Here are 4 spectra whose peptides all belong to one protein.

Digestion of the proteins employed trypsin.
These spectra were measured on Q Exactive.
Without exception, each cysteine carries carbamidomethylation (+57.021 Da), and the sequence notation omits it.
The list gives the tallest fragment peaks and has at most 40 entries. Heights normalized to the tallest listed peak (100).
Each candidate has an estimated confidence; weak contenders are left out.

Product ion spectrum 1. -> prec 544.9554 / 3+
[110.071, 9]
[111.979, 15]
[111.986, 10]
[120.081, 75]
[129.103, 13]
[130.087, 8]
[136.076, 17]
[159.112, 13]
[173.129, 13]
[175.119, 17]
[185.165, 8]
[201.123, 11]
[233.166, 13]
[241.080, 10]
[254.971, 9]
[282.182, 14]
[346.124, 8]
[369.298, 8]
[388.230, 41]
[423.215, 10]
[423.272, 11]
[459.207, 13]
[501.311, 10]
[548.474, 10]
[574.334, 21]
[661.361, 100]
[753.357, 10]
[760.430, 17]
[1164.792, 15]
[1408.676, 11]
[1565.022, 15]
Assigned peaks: a2+ = 173.129, y1+ = 175.119, b2+ = 201.123, internal SEE = 346.124, y3+ = 388.230, b4+ = 459.207, y5+ = 574.334, y6+ = 661.361, y7+ = 760.430
Proposed peptide: LSEELDSVVSSVVNR, 0.99

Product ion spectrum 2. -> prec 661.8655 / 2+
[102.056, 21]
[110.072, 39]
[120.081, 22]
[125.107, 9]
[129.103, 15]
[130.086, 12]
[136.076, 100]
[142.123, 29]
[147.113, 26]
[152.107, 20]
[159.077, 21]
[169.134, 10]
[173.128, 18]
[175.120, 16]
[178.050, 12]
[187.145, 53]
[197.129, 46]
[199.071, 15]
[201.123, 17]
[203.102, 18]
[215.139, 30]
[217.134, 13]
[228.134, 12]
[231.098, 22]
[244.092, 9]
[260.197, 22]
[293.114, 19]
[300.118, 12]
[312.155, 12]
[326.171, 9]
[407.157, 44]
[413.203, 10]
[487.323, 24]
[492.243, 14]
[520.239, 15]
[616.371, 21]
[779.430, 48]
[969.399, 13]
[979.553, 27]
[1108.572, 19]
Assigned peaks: immonium E = 102.056, y1-H2O+ = 129.103, y1-NH3+ = 130.086, immonium Y = 136.076, y1+ = 147.113, internal SL-CO = 173.128, a2+ = 187.145, b2-H2O+ = 197.129, internal SL = 201.123, internal TE-CO = 203.102, b2+ = 215.139, internal NI = 228.134, internal TE = 231.098, internal EN = 244.092, y2+ = 260.197, internal YE = 293.114, b3-H2O+ = 326.171, internal YEN = 407.157, b4-H2O+ = 413.203, y4+ = 487.323, internal LYEN = 520.239, y5+ = 616.371, y6+ = 779.430, y8+ = 979.553, y9+ = 1108.572
Proposed peptide: LTESLYENIIK, 0.99

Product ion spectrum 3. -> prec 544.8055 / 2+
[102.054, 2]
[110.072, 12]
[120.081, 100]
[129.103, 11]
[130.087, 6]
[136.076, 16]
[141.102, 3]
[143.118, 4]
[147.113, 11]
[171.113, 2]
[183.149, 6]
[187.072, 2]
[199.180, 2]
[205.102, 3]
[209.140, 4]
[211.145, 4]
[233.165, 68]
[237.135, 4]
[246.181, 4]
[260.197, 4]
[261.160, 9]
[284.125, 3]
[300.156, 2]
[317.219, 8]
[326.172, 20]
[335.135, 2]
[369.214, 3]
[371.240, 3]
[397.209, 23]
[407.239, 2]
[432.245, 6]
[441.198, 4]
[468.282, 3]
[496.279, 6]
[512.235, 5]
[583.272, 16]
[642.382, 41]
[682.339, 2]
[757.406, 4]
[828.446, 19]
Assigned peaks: immonium F = 120.081, y1-H2O+ = 129.103, y1-NH3+ = 130.087, internal AV-CO = 143.118, y1+ = 147.113, internal AV = 171.113, internal PL-CO = 183.149, internal AD = 187.072, internal PL = 211.145, a2+ = 233.165, y2+ = 246.181, b2+ = 261.160, internal ADP = 284.125, internal IAD = 300.156, y3+ = 317.219, internal DPL = 326.172, internal IADP = 397.209, y4+ = 432.245, internal DPLD = 441.198, internal PLDAV = 496.279, y6+ = 642.382, y7+ = 757.406, y8+ = 828.446
Proposed peptide: FIADPLDAVK, 0.99

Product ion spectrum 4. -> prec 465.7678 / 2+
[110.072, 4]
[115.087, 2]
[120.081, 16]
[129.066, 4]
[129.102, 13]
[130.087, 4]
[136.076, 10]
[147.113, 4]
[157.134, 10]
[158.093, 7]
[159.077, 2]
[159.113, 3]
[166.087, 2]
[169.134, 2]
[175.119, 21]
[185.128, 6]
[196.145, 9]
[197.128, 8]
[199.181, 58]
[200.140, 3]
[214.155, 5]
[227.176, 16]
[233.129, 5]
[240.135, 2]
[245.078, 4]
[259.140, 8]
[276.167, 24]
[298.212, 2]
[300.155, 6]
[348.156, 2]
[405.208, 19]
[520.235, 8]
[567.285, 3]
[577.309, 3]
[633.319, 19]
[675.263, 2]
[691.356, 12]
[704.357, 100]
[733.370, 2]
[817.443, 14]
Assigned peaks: internal IA-CO = 157.134, y1-NH3+ = 158.093, y1+ = 175.119, internal IA = 185.128, a2+ = 199.181, b2+ = 227.176, internal DE = 245.078, y2-NH3+ = 259.140, y2+ = 276.167, b3+ = 298.212, internal ALD = 300.155, y3+ = 405.208, y4+ = 520.235, y5+ = 633.319, y6+ = 704.357, y7+ = 817.443
Proposed peptide: IIALDETR, 0.99

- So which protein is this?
  Tex protein (TPE_1888, S5ZP07, Treponema pedis).

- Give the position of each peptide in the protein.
  LTESLYENIIK (95-105), LSEELDSVVSSVVNR (480-494), FIADPLDAVK (681-690), IIALDETR (699-706).

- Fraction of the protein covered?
  Coverage 6% (44/800 residues).